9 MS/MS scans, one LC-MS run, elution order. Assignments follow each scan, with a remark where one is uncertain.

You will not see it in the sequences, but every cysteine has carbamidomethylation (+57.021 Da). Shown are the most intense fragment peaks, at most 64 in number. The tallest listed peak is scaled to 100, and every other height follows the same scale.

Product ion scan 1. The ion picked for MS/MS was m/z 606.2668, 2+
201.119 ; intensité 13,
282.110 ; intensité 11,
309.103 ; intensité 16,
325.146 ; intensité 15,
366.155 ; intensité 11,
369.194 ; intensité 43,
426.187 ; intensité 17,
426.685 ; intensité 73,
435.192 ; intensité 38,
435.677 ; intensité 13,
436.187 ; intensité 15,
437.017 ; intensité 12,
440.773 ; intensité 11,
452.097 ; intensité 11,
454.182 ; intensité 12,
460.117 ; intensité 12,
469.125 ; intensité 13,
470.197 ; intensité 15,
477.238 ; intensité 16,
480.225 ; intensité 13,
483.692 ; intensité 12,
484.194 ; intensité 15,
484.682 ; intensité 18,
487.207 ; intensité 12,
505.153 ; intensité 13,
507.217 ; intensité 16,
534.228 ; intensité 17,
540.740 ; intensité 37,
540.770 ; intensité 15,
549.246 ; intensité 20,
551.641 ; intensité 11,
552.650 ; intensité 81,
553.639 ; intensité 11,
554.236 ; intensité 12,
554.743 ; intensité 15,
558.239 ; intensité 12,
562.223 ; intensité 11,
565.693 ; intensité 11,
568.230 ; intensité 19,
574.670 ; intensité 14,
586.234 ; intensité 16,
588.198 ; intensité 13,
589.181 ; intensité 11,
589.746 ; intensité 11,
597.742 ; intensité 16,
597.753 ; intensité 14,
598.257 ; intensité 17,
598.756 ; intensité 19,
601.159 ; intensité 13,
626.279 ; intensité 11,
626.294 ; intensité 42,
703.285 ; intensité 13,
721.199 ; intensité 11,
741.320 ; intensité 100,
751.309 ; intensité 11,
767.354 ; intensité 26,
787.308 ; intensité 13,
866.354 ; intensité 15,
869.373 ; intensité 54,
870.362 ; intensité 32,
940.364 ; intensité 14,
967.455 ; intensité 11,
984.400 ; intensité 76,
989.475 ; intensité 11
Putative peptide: NLN(deam)QDQEHGR
Probability correct: 85%
Lower-ranked matches: NLNQ(deam)DQEHGR - 15%
Positional isomers that this scan does not fully resolve.
PTMs: deamidation on N3
Measured neutral mass: 1210.519 Da
Residues the ladder does not order: Q6-E7, H8-R10
Peaks accounted for (top candidate): 741.320 y6 | 984.400 y8 | 426.685 y7-NH3++ | 869.373 y7 | 369.194 y3 | 626.294 y5 | 435.192 y7++ | 540.740 y9-NH3++ | 549.246 y9++ | 568.230 b5-H2O | 598.756 precursor-NH3++ 2nd isotope | 598.257 precursor-NH3++ isotope | 426.187 y7-H2O++ | 586.234 b5 | 325.146 b3-H2O | 484.194 y8-NH3++ | 597.753 precursor-NH3++ | 480.225 y4-H2O | 454.182 b4-NH3 | 483.692 y8-H2O++

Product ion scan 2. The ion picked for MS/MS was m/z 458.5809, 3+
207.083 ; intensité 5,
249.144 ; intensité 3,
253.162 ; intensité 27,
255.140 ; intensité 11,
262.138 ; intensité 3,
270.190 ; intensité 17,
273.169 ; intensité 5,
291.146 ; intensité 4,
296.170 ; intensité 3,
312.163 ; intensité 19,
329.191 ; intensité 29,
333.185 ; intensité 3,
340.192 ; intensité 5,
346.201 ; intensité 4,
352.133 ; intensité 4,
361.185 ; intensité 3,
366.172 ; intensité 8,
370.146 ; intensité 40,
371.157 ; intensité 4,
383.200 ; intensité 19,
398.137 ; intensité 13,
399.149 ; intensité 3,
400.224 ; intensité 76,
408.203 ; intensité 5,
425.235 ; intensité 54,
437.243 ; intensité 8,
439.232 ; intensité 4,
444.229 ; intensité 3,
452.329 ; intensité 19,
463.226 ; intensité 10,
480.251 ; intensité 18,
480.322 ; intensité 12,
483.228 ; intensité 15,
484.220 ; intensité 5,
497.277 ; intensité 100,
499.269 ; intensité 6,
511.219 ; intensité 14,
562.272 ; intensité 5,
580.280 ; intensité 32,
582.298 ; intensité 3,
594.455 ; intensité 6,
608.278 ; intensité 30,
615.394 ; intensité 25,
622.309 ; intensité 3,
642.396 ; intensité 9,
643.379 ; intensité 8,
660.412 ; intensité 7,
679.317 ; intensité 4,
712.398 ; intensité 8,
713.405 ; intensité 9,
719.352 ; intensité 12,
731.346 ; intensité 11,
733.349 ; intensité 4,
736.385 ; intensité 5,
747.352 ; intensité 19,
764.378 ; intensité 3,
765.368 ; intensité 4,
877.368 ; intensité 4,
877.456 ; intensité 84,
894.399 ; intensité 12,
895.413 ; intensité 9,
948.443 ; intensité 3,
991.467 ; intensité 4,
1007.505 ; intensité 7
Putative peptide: LRPLYN(-nh3)HPAGPR
Probability correct: 75%
Lower-ranked matches: something else - 25%
Measured neutral mass: 1372.721 Da
Peaks accounted for: 497.277 y5 | 877.456 b7 | 400.224 y4 | 608.278 int PLYN(-nh3)H | 329.191 y3 | 253.162 b2-NH3 | 615.394 a5 | 452.329 a4 | 383.200 y4-NH3 | 312.163 y3-NH3 | 480.251 y5-NH3 | 270.190 b2 | 480.322 b4 | 894.399 y8 | 731.346 y7 | 255.140 y2-NH3 | 366.172 y7++ | 643.379 b5 | 1007.505 y9 | 439.232 b7++ | 877.368 y8-NH3 | 622.309 y11-NH3++ | 249.144 y5++

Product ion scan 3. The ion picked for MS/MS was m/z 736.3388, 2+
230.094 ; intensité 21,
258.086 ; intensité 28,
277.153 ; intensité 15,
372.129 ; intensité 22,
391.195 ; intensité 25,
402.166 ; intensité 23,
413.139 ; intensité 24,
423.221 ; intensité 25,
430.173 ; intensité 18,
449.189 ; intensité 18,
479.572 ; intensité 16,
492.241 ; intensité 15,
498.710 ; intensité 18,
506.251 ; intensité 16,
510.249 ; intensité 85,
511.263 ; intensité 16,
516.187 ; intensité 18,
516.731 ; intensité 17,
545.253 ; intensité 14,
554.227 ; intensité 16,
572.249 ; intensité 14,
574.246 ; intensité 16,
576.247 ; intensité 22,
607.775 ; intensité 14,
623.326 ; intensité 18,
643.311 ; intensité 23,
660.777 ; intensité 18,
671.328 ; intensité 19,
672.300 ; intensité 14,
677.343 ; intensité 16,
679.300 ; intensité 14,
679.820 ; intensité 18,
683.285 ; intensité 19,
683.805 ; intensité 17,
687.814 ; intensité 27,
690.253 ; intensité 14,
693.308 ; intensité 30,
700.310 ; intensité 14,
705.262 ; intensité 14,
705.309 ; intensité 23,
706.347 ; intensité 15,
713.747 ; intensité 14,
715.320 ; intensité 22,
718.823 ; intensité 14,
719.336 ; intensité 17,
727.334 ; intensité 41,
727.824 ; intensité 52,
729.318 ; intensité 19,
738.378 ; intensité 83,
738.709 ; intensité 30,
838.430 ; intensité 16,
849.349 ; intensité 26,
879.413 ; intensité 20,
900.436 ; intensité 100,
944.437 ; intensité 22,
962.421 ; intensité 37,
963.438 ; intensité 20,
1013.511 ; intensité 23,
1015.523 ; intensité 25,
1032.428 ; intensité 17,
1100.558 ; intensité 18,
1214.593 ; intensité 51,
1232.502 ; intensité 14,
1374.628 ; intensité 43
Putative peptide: PCNSIYNISFEK
Probability correct: 99%
Lower-ranked matches: none found
PTMs: only the fixed ones
Measured neutral mass: 1470.663 Da
Residues the ladder does not order: Y6-N7, F10-K12
Peaks accounted for: 900.436 y7 | 510.249 y4 | 727.824 precursor-NH3++ | 1214.593 y10 | 1374.628 y11 | 727.334 precursor-H2O++ | 962.421 b8 | 258.086 b2 | 687.814 y11++ | 849.349 b7 | 423.221 y3 | 391.195 int IYN | 1013.511 y8 | 372.129 b3 | 944.437 b8-H2O | 230.094 a2 | 1100.558 y9 | 623.326 y5 | 1032.428 b9-NH3 | 554.227 b5-H2O | 277.153 int IY | 492.241 y4-H2O | 572.249 b5 | 679.300 y11-NH3++

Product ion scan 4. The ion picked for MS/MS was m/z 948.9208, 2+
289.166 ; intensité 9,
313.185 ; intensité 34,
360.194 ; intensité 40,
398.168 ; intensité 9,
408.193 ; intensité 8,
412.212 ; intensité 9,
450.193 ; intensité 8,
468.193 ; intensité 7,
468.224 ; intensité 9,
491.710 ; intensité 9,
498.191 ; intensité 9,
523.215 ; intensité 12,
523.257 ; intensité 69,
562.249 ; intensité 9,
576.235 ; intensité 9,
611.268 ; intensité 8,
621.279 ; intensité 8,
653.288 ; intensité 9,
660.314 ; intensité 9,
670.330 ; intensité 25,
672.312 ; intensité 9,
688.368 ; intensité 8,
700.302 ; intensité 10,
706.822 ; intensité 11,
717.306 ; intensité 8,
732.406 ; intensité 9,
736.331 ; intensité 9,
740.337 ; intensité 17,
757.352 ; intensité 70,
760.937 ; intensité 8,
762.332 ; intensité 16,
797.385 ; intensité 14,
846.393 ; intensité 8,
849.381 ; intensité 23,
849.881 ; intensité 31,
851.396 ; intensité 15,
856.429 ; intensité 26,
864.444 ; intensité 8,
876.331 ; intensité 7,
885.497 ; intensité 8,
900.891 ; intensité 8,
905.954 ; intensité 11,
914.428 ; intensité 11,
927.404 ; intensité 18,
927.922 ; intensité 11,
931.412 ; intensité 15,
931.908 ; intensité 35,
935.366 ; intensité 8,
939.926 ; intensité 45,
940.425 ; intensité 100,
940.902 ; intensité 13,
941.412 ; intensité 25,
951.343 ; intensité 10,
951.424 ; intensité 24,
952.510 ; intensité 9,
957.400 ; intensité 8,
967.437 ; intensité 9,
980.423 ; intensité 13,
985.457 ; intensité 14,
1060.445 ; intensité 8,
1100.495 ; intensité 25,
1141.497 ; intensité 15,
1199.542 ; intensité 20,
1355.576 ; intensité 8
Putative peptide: AQLGN(-nh3)GSSVDEVSFYANR
Probability correct: 35%
Lower-ranked matches: something else - 65%
Measured neutral mass: 1895.827 Da
Peaks accounted for: 940.425 precursor-NH3++ | 757.352 y6 | 523.257 y4 | 939.926 precursor-H2O++ | 360.194 y3 | 313.185 b3 | 849.881 y16++ isotope | 856.429 y7 | 1100.495 y9 | 670.330 y5 | 849.381 y16++ | 1199.542 y10 | 740.337 y6-NH3 | 985.457 y8 | 797.385 b9 | 706.822 y13-H2O++ | 653.288 y5-NH3 | 967.437 y8-H2O | 289.166 y2 | 398.168 int SFY | 450.193 b5-NH3 | 611.268 b7

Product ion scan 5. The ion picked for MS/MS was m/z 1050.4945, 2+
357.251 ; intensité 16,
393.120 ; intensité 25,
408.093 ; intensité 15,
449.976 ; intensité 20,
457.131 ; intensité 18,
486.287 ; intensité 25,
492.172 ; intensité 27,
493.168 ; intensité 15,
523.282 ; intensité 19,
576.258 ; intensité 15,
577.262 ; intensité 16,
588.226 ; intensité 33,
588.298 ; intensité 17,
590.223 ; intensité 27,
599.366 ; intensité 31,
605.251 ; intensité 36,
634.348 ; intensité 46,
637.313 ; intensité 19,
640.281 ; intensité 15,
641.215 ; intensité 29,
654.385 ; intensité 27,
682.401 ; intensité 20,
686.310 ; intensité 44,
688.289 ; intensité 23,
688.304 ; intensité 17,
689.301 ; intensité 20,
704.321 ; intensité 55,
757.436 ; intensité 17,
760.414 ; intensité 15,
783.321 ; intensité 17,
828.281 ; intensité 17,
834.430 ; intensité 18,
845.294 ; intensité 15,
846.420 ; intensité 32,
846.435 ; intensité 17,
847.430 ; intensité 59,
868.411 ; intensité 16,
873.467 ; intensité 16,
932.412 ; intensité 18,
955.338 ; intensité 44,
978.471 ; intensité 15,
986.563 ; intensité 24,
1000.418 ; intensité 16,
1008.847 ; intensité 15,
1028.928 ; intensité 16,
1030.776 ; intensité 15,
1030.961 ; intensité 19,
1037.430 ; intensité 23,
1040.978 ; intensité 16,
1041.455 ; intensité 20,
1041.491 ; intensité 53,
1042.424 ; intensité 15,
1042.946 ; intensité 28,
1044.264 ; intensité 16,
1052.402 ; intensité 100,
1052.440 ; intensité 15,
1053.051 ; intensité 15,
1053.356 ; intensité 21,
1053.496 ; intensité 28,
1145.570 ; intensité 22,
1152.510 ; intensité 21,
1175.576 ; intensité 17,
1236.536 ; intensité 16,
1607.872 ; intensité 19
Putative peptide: QM(ox)SEIVGYDLTPDSGTTLR isolated at M+1
Probability correct: 60%
Lower-ranked matches: something else - 40%
Measured neutral mass: 2098.974 Da (M+1 peak)
Peaks accounted for: 704.321 b6 | 1041.491 precursor-NH3++ | 634.348 y6 | 686.310 b6-H2O | 605.251 b5 | 588.226 b5-NH3 | 492.172 b4 | 1152.510 b10 | 588.298 y11++ | 846.435 y8 | 1175.576 y11 | 1040.978 precursor-H2O++ | 1236.536 b11-NH3 | 577.262 a5

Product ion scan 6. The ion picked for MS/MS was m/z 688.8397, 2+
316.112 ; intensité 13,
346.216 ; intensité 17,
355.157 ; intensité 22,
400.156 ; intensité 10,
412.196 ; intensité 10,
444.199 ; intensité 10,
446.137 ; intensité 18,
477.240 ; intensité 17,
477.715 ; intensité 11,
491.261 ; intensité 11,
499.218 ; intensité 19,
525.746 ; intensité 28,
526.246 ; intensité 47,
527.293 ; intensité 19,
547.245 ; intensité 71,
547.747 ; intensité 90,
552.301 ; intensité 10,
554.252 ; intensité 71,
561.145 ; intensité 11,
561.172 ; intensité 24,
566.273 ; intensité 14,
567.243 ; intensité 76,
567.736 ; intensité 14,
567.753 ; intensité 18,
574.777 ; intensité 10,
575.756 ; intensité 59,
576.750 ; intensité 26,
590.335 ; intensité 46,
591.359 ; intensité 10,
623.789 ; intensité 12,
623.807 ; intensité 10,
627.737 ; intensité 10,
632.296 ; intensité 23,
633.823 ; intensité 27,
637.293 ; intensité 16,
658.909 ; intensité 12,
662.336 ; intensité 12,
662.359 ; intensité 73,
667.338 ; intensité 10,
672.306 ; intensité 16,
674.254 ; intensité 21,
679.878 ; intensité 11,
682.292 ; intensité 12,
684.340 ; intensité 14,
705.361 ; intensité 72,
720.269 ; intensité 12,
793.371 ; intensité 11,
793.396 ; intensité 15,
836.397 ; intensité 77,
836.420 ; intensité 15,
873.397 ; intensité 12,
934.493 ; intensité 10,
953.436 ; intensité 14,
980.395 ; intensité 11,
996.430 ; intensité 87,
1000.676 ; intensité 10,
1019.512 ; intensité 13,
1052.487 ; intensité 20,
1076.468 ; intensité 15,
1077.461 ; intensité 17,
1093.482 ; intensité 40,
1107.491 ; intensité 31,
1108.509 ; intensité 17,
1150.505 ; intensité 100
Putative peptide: LLGPCMDIMK(carb)R
Probability correct: 85%
Lower-ranked matches: something else - 15%
PTMs: carbamylation on K10
Measured neutral mass: 1375.665 Da
Residues the ladder does not order: I8-M9, K10-R11
Peaks accounted for: 1150.505 y9 | 547.747 y8++ isotope | 996.430 y7 | 836.397 y6 | 567.243 y9-NH3++ | 705.361 y5 | 547.245 y8++ | 575.756 y9++ | 590.335 y4 | 1093.482 y8 | 632.296 y10++ | 346.216 y2 | 623.789 y10-NH3++

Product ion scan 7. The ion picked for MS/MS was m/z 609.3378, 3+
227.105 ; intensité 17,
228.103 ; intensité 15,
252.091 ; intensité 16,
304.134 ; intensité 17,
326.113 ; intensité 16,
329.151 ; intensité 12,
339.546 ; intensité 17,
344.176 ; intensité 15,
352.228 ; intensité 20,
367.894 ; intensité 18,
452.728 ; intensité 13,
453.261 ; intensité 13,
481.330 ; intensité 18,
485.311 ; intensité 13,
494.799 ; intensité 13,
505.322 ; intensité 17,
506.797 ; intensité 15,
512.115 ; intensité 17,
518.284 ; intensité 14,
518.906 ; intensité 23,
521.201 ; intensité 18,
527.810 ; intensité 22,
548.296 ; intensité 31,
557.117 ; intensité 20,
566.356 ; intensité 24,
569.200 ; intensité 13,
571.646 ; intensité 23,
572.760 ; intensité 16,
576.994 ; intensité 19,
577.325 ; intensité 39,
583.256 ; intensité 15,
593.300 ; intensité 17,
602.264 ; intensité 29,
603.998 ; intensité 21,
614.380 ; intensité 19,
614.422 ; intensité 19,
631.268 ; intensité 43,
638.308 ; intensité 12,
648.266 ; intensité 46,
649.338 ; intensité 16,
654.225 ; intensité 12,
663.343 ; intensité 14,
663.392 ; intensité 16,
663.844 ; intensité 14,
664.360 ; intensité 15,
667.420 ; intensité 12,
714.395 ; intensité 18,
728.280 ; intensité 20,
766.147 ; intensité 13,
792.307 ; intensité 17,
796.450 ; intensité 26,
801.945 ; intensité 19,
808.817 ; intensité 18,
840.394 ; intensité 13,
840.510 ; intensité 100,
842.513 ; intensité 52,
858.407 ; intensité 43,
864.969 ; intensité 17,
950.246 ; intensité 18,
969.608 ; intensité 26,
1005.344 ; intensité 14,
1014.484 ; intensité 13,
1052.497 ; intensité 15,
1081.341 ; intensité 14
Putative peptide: PHSYYPLKPEIILQK
Probability correct: 75%
Lower-ranked matches: something else - 25%
Measured neutral mass: 1824.992 Da
Peaks accounted for: 840.510 y7 | 648.266 b5 | 858.407 b7 | 796.450 y13++ | 614.422 y5 | 304.134 b3-H2O | 663.844 b11++ isotope | 663.343 b11++ | 840.394 b7-H2O

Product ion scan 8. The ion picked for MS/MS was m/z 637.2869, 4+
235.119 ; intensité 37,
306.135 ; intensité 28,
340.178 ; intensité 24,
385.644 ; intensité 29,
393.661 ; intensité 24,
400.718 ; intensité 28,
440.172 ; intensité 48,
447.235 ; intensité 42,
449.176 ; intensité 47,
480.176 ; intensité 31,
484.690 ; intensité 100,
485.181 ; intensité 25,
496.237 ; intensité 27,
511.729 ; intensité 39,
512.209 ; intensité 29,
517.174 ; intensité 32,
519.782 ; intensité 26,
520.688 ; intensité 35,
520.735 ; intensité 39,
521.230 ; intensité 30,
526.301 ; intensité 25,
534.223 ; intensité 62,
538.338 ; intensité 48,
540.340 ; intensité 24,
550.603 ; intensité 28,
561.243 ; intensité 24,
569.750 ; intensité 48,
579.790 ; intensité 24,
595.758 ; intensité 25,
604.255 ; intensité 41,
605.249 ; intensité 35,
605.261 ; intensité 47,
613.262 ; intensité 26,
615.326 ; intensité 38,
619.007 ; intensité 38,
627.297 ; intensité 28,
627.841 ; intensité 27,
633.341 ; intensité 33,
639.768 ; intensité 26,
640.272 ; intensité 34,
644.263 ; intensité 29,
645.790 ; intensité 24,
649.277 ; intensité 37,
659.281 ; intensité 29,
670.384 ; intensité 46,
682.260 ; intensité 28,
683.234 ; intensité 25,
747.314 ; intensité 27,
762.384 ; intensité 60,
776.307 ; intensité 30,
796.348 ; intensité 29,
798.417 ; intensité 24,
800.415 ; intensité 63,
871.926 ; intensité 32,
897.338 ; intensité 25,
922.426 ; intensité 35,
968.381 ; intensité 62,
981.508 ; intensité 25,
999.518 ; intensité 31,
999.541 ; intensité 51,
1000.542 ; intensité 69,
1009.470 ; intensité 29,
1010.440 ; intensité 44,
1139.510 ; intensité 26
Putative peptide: QT(-h2o)MSHDSQAVASALQSCFSHLMK
Probability correct: 10%
Lower-ranked matches: QTMSHDS(-h2o)QAVASALQSCFSHLMK - 10%; QTMS(-h2o)HDSQAVASALQSCFSHLMK - 10%; QTMSHD(-h2o)SQAVASALQSCFSHLMK - 5%; something else - 65%
Positional isomers that this scan does not fully resolve.
Measured neutral mass: 2545.118 Da
Peaks accounted for (top candidate): 484.690 b9++ | 534.223 b10++ | 968.381 b9 | 762.384 y6 | 440.172 b8-H2O++ | 569.750 b11++ | 449.176 b8++ | 604.255 b12-H2O++ | 615.326 y5 | 922.426 y7 | 640.272 b13-NH3++ | 1009.470 y8 | 682.260 b6 | 550.603 y15+++ | 496.237 y8-H2O++ | 613.262 b12++ | 639.768 b13-H2O++ | 897.338 b8 | 561.243 b11-NH3++

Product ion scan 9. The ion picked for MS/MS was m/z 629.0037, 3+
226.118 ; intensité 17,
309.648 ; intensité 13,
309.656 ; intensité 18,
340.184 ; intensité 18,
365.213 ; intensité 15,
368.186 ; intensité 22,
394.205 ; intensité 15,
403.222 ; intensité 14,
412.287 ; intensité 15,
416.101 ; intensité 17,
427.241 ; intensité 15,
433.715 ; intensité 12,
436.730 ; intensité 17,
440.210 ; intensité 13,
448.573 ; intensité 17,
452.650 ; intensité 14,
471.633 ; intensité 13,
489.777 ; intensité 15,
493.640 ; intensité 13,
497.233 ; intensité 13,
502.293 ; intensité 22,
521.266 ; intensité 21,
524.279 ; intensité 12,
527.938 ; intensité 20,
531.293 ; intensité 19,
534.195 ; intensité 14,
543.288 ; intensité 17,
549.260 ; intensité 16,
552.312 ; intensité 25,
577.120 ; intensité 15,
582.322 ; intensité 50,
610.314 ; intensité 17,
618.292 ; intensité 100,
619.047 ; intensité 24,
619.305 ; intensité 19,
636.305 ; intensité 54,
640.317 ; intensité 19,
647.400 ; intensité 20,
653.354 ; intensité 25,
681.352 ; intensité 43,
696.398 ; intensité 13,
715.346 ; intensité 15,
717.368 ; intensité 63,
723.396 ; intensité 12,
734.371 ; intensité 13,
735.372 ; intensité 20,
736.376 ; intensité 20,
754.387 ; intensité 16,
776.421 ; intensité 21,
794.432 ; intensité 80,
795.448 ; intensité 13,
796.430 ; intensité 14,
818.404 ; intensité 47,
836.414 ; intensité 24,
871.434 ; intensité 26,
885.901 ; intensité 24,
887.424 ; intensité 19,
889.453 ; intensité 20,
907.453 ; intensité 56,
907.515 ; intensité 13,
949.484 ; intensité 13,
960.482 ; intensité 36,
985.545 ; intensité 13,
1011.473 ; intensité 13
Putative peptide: LAGPAAAELLAATVST(-h2o)GFSR
Probability correct: 15%
Lower-ranked matches: LAGPAAAELLAATVS(-h2o)TGFSR - 10%; LAGPAAAELLAATVSTGFS(-h2o)R - 10%; something else - 65%
Positional isomers that this scan does not fully resolve.
Measured neutral mass: 1883.989 Da
Peaks accounted for (top candidate): 618.292 y6-H2O | 794.432 b9 | 717.368 y7-H2O | 907.453 y9 | 636.305 y6 | 818.404 y8-H2O | 681.352 b8 | 960.482 y10-H2O | 552.312 b7 | 653.354 a8 | 836.414 y8 | 368.186 y7++ | 776.421 b9-H2O | 735.372 y7 | 889.453 y9-H2O | 309.656 y6-H2O++ | 226.118 int AGP | 907.515 b10 | 440.210 int PAAAE

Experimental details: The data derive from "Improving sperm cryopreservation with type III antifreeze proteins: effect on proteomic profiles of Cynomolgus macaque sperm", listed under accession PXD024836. Protease for the digest: trypsin. Instrument | timsTOF Pro.